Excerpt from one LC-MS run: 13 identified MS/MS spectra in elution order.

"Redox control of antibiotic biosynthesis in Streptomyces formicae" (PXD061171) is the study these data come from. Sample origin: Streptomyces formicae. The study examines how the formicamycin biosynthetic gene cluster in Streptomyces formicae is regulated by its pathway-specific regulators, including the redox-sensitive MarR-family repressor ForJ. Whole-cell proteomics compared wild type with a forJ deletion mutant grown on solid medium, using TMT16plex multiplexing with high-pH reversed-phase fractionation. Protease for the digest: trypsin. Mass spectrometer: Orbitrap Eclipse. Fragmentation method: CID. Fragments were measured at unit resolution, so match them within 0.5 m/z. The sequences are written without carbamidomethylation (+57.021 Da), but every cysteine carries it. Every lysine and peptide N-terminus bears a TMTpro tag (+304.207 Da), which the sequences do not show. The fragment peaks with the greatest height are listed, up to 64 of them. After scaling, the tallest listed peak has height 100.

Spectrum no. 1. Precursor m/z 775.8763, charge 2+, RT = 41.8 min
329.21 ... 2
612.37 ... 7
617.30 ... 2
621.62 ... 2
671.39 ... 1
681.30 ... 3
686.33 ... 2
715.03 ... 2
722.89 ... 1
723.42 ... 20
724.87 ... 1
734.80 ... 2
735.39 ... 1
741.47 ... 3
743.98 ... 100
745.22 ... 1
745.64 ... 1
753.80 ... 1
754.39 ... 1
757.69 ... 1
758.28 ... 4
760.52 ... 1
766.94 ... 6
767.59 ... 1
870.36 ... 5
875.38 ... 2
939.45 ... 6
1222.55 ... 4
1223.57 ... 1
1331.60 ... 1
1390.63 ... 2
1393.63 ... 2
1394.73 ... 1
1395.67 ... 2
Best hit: M[Oxidation]NDEEPSVPGR, fairly high, 90%
Theoretical neutral mass: 1549.7367 Da | Mass error: +0.9 ppm | Share of listed intensity explained: 29% | From protein: Protein kinase domain-containing protein (KY5_4863, A0A291QDU4) | Order not shown by the fragments: M1-D3, P6-V8, P9-R11
Ions assigned:
ion	m/z
y3	329.21
y6	612.37
b3	681.30
y7-H2O	723.42
y7	741.47
p-H2O^2	766.94
y8	870.36
b5	939.45
b8	1222.55
b8 isotope	1223.57

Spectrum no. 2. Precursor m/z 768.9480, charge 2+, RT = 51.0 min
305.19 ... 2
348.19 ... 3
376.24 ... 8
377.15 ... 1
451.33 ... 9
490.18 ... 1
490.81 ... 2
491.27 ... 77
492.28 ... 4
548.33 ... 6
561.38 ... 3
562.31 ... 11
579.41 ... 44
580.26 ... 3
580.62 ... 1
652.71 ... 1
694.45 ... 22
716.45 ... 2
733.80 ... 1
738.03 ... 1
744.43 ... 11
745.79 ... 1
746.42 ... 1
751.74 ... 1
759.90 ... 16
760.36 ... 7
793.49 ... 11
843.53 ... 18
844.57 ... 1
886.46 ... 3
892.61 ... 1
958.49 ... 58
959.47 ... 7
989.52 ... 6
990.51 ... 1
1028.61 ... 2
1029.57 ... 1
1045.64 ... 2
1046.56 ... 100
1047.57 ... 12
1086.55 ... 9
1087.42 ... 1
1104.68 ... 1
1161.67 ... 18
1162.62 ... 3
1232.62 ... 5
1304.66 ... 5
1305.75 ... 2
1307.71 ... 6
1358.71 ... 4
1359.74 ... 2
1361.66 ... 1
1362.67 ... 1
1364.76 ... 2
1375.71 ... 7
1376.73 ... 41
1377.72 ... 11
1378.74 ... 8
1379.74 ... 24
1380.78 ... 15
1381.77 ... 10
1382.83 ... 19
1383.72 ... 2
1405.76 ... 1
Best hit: ADGPVVDQK, high, 99%
Theoretical neutral mass: 1535.8805 Da | Mass error: +0.6 ppm | Share of listed intensity explained: 70% | From protein: Streptogrisin-C (Serine protease C) (SGPC) (KY5_0717, A0A291Q2M1) | Order not shown by the fragments: P4-V5
Ions assigned:
ion	m/z
a1	348.19
b1	376.24
b1 isotope	377.15
y1	451.33
b2	491.27
b2 isotope	492.28
b3	548.33
y2-H2O	561.38
y2-NH3	562.31
y2	579.41
y2 isotope	580.26
y3	694.45
b5	744.43
p-H2O^2	759.90
y4	793.49
b6	843.53
b6 isotope	844.57
b7	958.49
b7 isotope	959.47
y6	989.52
y6 isotope	990.51
y7-H2O	1028.61
y7	1046.56
y7 isotope	1047.57
b8	1086.55
b8 isotope	1087.42
y8	1161.67
y8 isotope	1162.62

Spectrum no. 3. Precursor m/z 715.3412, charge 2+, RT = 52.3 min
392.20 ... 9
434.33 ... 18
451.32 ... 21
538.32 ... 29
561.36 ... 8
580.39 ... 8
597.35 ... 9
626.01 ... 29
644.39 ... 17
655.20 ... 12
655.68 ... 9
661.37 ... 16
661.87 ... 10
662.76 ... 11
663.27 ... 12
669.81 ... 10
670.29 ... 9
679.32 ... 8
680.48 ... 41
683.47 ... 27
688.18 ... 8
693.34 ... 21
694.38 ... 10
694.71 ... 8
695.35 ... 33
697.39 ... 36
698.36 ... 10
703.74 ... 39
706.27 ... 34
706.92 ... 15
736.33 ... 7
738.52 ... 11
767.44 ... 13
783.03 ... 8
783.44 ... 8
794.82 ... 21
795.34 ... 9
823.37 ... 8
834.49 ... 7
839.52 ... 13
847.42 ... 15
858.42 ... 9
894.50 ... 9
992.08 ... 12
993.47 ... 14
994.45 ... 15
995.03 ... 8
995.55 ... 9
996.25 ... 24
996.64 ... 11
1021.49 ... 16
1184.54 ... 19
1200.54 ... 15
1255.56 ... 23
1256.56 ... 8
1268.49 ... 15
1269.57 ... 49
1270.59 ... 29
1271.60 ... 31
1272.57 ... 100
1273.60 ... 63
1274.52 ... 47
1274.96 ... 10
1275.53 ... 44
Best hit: EYTCYYAR, fairly high, 90%
Theoretical neutral mass: 1428.6668 Da | Mass error: +0.7 ppm | Share of listed intensity explained: 15% | Order not shown by the fragments: none
Ions assigned:
ion	m/z
y3-NH3	392.20
b1	434.33
b2-NH3	580.39
b2	597.35
a3	670.29
b3	698.36
p-H2O^2	706.27
b4	858.42
a5	993.47
b5	1021.49
b6	1184.54
b7	1255.56
b7 isotope	1256.56

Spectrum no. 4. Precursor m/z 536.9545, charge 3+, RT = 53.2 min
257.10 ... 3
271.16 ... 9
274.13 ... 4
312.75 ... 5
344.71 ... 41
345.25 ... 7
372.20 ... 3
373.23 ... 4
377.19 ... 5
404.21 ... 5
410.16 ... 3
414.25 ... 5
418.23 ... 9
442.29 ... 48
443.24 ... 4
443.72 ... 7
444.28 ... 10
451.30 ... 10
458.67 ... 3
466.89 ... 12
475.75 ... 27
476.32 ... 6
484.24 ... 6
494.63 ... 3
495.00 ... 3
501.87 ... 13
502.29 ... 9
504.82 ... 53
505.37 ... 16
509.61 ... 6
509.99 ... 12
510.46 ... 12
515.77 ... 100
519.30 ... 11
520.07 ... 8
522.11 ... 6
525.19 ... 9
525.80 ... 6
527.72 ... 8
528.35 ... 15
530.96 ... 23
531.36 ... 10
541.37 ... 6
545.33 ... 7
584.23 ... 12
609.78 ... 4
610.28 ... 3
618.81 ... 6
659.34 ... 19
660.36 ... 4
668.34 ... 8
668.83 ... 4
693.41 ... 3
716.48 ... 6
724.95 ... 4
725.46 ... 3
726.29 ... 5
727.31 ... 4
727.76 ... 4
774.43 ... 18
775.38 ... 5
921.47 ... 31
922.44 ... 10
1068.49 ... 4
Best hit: HVM[Oxidation]FDNTAVVR, high, 99%
Theoretical neutral mass: 1607.8415 Da | Mass error: +0.1 ppm | Share of listed intensity explained: 46% | From protein: 4-aminobutyraldehyde dehydrogenase (KY5_5822, A0A291QGB6) | Order not shown by the fragments: V10-R11
Ions assigned:
ion	m/z
b2^2	271.16
y2	274.13
b3^2	344.71
y3	373.23
a1	414.25
b4^2	418.23
b1	442.29
b1 isotope	443.24
y4	444.28
b5-H2O^2	466.89
b5^2	475.75
y5-NH3	528.35
p-H2O^3	530.96
b2	541.37
y5	545.33
y10^2	584.23
b8^2	618.81
y6	659.34
b9^2	668.34
y7	774.43
y7 isotope	775.38
y8	921.47
y8 isotope	922.44
y9	1068.49

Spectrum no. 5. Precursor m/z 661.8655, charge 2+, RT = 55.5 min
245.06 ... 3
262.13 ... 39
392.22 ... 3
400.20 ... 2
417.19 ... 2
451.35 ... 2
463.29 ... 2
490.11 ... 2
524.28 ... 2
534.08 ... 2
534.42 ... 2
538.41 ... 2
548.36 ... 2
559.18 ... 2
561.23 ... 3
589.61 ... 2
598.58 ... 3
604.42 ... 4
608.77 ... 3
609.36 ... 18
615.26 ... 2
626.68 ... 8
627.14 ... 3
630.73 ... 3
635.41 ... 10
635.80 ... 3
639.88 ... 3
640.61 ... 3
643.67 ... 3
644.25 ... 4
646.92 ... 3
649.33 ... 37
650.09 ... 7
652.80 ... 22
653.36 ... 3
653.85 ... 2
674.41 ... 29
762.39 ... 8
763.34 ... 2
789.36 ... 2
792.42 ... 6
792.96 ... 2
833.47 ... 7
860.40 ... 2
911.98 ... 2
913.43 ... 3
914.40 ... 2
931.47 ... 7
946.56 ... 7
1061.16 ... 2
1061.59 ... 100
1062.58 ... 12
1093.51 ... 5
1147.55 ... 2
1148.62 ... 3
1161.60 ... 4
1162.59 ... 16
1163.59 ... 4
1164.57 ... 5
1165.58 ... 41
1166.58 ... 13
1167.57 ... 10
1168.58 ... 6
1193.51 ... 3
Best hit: SAADIALDSR, high, 99%
Theoretical neutral mass: 1321.7162 Da | Mass error: +0.2 ppm | Share of listed intensity explained: 56% | From protein: Putative ABC transporter integral membrane protein (KY5_3286, A0A291QA36) | Order not shown by the fragments: none
Ions assigned:
ion	m/z
y2-NH3	245.06
y2	262.13
b1	392.22
b2	463.29
y5	561.23
b4	649.33
p-H2O^2	652.80
y6	674.41
b5	762.39
b5 isotope	763.34
y7	789.36
b6	833.47
y9-H2O	913.43
y9	931.47
b7	946.56
b8	1061.59
b8 isotope	1062.58
b9	1148.62

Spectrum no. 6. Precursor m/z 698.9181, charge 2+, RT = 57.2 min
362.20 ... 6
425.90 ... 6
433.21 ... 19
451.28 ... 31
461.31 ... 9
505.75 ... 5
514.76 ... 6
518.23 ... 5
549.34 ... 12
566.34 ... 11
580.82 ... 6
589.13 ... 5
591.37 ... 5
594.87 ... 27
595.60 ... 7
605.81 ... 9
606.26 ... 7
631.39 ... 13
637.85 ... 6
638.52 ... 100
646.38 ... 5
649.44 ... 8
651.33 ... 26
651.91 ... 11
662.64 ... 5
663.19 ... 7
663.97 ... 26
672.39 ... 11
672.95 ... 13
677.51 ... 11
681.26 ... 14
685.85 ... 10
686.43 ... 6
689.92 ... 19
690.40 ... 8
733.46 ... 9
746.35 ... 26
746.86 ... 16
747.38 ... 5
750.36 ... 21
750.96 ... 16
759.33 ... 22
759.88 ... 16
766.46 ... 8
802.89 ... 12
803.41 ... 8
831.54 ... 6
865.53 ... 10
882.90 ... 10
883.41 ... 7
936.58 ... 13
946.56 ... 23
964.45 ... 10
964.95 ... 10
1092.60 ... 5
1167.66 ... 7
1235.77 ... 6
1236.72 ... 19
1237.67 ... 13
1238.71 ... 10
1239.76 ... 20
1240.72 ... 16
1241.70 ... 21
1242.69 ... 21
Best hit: GVGLAEDK, high, 99%
Theoretical neutral mass: 1395.8219 Da | Mass error: -0.2 ppm | Share of listed intensity explained: 20% | From protein: Putative dehydrogenase (KY5_5404, A0A291QFN7) | Order not shown by the fragments: G3-L4, A5-E6
Ions assigned:
ion	m/z
b1	362.20
a2 or y1-H2O	433.21
y1	451.28
b2	461.31
y2-NH3	549.34
y2	566.34
b4	631.39
p-H2O^2	689.92
y4	766.46
b6	831.54
y6	936.58
b7	946.56

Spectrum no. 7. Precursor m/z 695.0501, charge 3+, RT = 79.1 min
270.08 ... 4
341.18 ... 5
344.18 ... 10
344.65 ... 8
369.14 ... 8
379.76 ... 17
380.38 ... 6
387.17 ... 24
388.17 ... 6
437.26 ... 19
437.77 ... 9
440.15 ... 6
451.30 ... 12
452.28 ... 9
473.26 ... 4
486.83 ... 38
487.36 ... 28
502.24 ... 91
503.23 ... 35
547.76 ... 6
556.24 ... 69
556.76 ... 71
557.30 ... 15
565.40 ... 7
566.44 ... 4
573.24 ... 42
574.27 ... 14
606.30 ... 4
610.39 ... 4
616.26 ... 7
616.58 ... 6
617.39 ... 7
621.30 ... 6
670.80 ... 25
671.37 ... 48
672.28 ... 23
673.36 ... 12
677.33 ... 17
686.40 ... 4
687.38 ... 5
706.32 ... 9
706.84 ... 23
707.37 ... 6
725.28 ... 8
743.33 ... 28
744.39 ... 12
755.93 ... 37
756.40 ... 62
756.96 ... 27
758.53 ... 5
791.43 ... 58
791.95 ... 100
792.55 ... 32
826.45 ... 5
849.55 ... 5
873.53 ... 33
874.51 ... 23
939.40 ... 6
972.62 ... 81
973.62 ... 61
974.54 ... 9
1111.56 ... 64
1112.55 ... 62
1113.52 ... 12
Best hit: VVLAADVPDGVAVADPDR, high, 99%
Theoretical neutral mass: 2082.1282 Da | Mass error: +0.1 ppm | Share of listed intensity explained: 60% | From protein: Uncharacterized protein (KY5_3167c, A0A291Q9M7) | Order not shown by the fragments: V1-A4, P8-G10, P16-R18
Ions assigned:
ion	m/z
b4^2	344.18
y3-H2O	369.14
b5^2	379.76
y3	387.17
y3 isotope	388.17
b6^2	437.26
y4	502.24
y11^2	556.76
y5	573.24
y5 isotope	574.27
y12^2	606.30
b10^2	621.30
b11^2	671.37
y6	672.28
y6 isotope	673.36
b4	687.38
b12^2	706.84
y15-H2O^2 or y7-H2O	725.28
y7	743.33
y7 isotope	744.39
b13^2	756.40
b5	758.53
b14^2	791.95
b6	873.53
b6 isotope	874.51
b7	972.62
b7 isotope	973.62
y11	1111.56

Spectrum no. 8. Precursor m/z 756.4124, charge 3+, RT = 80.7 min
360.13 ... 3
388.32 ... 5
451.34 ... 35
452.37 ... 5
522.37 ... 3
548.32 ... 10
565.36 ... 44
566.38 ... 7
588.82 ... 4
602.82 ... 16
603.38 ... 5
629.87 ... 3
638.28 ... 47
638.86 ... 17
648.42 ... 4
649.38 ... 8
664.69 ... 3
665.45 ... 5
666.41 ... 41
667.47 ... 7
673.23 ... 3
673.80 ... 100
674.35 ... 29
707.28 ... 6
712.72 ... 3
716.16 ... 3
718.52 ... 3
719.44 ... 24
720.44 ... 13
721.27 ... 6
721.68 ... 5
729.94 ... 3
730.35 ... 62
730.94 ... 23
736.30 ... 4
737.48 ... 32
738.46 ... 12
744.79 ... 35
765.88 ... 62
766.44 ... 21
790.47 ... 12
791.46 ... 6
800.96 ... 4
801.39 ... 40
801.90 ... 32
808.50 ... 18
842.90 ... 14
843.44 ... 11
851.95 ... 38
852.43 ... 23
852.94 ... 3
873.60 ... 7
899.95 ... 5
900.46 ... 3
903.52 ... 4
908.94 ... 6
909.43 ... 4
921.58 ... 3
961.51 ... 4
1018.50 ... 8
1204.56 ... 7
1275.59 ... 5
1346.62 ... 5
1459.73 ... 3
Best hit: GEGLDNAGWAALAATNK, high, 99%
Theoretical neutral mass: 2266.2203 Da | Mass error: -2.2 ppm | Share of listed intensity explained: 70% | From protein: Peptidoglycan bound protein (LPXTG motif) (KY5_7238c, A0A291QL68) | Order not shown by the fragments: G1-G3, L4-A7
Ions assigned:
ion	m/z
y1	451.34
y1 isotope	452.37
b3	548.32
y2	565.36
y2 isotope	566.38
b9^2	602.82
b10^2	638.28
y3-H2O	648.42
y3-NH3	649.38
y3	666.41
y3 isotope	667.47
b11^2	673.80
y4-H2O	719.44
b12^2	730.35
y4	737.48
y4 isotope	738.46
b13^2	765.88
y5-H2O	790.47
b14^2	801.39
y5	808.50
b15-H2O^2	842.90
b15^2	851.95
b16-H2O^2	899.95
y6-H2O	903.52
b16^2	908.94
y6	921.58
b7	961.51
b8	1018.50
b9	1204.56
b10	1275.59
b11	1346.62
b12	1459.73

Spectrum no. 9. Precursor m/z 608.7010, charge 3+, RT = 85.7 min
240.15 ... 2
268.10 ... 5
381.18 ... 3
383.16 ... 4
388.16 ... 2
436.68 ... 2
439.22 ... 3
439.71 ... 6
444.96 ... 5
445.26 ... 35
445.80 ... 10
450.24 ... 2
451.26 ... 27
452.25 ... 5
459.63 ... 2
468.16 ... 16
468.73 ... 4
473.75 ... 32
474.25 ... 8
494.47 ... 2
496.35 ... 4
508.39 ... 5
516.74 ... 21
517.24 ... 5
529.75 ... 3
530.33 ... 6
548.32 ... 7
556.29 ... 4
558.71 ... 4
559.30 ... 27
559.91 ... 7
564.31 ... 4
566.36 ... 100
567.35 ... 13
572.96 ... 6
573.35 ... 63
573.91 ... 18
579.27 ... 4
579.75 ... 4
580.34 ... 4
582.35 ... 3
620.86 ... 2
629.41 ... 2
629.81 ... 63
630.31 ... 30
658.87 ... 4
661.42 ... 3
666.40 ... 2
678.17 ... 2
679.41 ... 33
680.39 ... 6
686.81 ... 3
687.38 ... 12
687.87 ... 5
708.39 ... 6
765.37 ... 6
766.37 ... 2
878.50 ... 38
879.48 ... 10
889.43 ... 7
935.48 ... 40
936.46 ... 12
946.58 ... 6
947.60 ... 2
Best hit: FQQGLGPLLDK, high, 99%
Theoretical neutral mass: 1823.0802 Da | Mass error: +0.5 ppm | Share of listed intensity explained: 76% | From protein: Uncharacterized protein (KY5_2432, A0A291Q6N6) | Order not shown by the fragments: F1-Q2
Ions assigned:
ion	m/z
b5^2	439.71
y5^2	445.26
y1	451.26
b6^2	468.16
y6^2	473.75
b7^2	516.74
y7^2	530.33
y2-H2O	548.32
y8^2	559.30
y2	566.36
y2 isotope	567.35
b8^2	573.35
b2	580.34
b9^2	629.81
y3-H2O	661.42
y3	679.41
b10^2 or y10^2	687.38
b3	708.39
b4	765.37
b4 isotope	766.37
b5	878.50
b5 isotope	879.48
y5	889.43
b6	935.48
b6 isotope	936.46
y6	946.58
y6 isotope	947.60

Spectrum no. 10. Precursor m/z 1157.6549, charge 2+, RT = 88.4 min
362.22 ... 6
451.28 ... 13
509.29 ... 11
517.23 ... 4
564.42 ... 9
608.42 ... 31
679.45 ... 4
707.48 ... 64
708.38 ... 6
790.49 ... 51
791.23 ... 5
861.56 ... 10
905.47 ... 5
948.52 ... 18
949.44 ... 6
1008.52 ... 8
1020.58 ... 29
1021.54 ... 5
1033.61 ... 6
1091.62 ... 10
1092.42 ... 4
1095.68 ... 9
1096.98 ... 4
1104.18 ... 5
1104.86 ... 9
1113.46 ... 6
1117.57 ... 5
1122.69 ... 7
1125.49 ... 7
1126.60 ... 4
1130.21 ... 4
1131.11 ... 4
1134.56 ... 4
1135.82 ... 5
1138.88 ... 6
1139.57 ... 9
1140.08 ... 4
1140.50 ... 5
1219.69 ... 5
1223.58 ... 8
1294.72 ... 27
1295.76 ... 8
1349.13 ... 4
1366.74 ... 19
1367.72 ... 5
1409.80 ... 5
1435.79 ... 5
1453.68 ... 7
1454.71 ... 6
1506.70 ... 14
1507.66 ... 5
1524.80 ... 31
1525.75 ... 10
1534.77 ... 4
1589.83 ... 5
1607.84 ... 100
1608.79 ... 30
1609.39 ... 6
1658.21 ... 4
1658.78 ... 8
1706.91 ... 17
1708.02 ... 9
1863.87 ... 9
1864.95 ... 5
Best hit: GFVVPTDAAGFSAPEIK, high, 99%
Theoretical neutral mass: 2313.2866 Da | Mass error: +3.7 ppm | Share of listed intensity explained: 82% | From protein: Glutaryl-CoA dehydrogenase (KY5_1637c, A0A291Q586) | Order not shown by the fragments: P5-T6, A9-G10, P14-E15
Ions assigned:
ion	m/z
b1	362.22
y1	451.28
b2	509.29
y2	564.42
b3	608.42
a4	679.45
b4	707.48
b4 isotope	708.38
y4	790.49
y5	861.56
b6	905.47
y6	948.52
y6 isotope	949.44
b7	1020.58
b7 isotope	1021.54
b8	1091.62
b8 isotope	1092.42
y7	1095.68
b10	1219.69
y9	1223.58
y10	1294.72
y10 isotope	1295.76
b11	1366.74
b11 isotope	1367.72
y11	1409.80
b12-H2O	1435.79
b12	1453.68
b12 isotope	1454.71
b13-H2O	1506.70
b13-H2O isotope	1507.66
b13	1524.80
b13 isotope	1525.75
y13-H2O	1589.83
y13	1607.84
y13 isotope	1608.79
y14	1706.91
y14 isotope	1708.02
b16	1863.87
b16 isotope	1864.95

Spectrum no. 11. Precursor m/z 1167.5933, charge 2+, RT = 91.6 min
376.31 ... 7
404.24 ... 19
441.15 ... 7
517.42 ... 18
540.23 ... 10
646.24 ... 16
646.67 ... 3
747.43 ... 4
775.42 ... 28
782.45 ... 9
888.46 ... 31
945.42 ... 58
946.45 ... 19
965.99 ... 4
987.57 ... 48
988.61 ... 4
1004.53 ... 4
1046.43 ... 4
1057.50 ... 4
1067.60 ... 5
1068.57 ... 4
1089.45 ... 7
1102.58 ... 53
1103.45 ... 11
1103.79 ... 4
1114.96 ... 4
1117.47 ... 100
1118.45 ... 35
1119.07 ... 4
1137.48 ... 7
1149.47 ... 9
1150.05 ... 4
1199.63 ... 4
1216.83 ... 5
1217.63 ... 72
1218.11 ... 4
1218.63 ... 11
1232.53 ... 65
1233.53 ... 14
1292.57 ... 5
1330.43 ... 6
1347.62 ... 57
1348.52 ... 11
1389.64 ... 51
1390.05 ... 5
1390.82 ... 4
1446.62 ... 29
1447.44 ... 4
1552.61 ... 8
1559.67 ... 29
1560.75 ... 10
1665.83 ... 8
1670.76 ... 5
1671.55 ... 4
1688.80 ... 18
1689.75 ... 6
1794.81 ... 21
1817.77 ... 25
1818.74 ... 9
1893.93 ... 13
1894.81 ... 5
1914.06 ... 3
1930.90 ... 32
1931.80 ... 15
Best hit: VIEELVDDGDYLEVHER, high, 99%
Theoretical neutral mass: 2333.1712 Da | Mass error: +0.4 ppm | Share of listed intensity explained: 91% | From protein: Acetyl-coenzyme A carboxyl transferase alpha chain (KY5_5712, A0A291QG11) | Order not shown by the fragments: G9-D10, H15-R17
Ions assigned:
ion	m/z
a1	376.31
b1	404.24
y3	441.15
b2	517.42
y4	540.23
b3	646.24
a4	747.43
b4	775.42
y6	782.45
b5	888.46
y7	945.42
y7 isotope	946.45
y16^2	965.99
b6	987.57
b6 isotope	988.61
b7	1102.58
b7 isotope	1103.45
y9	1117.47
y9 isotope	1118.45
b8-H2O	1199.63
b8	1217.63
y10	1232.53
y10 isotope	1233.53
y11-NH3	1330.43
y11	1347.62
y11 isotope	1348.52
b10	1389.64
y12	1446.62
y12 isotope	1447.44
b11	1552.61
y13	1559.67
y13 isotope	1560.75
b12	1665.83
y14-H2O	1670.76
y14	1688.80
y14 isotope	1689.75
b13	1794.81
y15	1817.77
y15 isotope	1818.74
b14	1893.93
b14 isotope	1894.81
y16	1930.90
y16 isotope	1931.80

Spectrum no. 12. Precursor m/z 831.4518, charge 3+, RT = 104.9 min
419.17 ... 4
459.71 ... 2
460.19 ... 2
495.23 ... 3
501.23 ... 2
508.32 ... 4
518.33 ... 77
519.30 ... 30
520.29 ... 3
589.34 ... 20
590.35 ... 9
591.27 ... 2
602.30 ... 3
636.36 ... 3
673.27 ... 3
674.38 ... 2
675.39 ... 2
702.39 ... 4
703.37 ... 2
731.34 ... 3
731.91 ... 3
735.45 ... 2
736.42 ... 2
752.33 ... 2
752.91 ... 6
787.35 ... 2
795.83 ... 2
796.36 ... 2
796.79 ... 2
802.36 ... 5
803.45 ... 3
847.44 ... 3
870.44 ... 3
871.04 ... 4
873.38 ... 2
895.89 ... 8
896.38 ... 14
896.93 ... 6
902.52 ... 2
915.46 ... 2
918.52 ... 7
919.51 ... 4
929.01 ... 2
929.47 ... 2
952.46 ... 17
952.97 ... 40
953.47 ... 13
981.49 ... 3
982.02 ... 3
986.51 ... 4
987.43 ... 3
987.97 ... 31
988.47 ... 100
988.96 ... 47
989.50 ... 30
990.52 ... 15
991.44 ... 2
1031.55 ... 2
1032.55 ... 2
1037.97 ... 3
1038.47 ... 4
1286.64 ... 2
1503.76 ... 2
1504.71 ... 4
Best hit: IGAETAAAPFDIEAELAPVFR, high, 99%
Theoretical neutral mass: 2491.3283 Da | Mass error: +2.1 ppm | Share of listed intensity explained: 55% | From protein: Carrier domain-containing protein (KY5_2298c, A0A291Q723) | Order not shown by the fragments: G2-E4, T5-A6, P9-I12, A14-E15, P18-R21
Ions assigned:
ion	m/z
y4-NH3	501.23
y4	518.33
y4 isotope	519.30
y5	589.34
y5 isotope	590.35
b4	675.39
y6	702.39
y6 isotope	703.37
b12^2	731.34
y13^2	752.33
b6	847.44
b15^2	896.38
y8	902.52
b7	918.52
b7 isotope	919.51
b16^2	952.97
b17^2	988.47
y9	1031.55
y20^2	1037.97
y13	1503.76

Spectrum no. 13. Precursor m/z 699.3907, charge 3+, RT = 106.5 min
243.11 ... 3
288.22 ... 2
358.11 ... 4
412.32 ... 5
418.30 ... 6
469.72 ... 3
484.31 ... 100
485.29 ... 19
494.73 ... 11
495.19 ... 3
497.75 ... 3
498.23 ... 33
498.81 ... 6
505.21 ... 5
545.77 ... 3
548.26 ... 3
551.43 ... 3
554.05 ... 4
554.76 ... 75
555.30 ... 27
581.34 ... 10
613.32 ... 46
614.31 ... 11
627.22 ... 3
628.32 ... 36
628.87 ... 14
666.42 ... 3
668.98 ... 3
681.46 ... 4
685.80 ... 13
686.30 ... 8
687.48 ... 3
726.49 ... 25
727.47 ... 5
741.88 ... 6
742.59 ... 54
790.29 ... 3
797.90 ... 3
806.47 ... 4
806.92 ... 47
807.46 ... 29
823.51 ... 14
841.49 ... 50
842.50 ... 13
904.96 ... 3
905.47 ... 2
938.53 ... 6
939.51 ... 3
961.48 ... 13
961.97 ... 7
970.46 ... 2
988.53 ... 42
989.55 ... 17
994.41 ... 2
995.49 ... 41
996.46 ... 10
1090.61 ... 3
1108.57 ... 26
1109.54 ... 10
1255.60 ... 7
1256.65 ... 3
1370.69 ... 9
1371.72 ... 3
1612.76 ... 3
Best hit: LYLEDGLFDLEPVLR, high, 99%
Theoretical neutral mass: 2095.1526 Da | Mass error: -1.1 ppm | Share of listed intensity explained: 83% | From protein: DUF177 domain-containing protein (KY5_5751, A0A291QGD8) | Order not shown by the fragments: L3-E4, P12-V13
Ions assigned:
ion	m/z
y2	288.22
b1	418.30
y4	484.31
y4 isotope	485.29
y8^2	494.73
b6^2	498.23
b7-H2O^2	545.77
y9^2	551.43
b7^2	554.76
b2	581.34
y5	613.32
y5 isotope	614.31
b8^2	628.32
a3	666.42
b9^2	685.80
y6	726.49
y6 isotope	727.47
b10^2	742.59
b11-H2O^2	797.90
b11^2	806.92
b4	823.51
y7	841.49
y7 isotope	842.50
b13^2	904.96
b5	938.53
b5 isotope	939.51
b14^2	961.48
y8	988.53
y8 isotope	989.55
b6	995.49
b6 isotope	996.46
b7-H2O	1090.61
b7	1108.57
b7 isotope	1109.54
b8	1255.60
b9	1370.69
b9 isotope	1371.72
b11	1612.76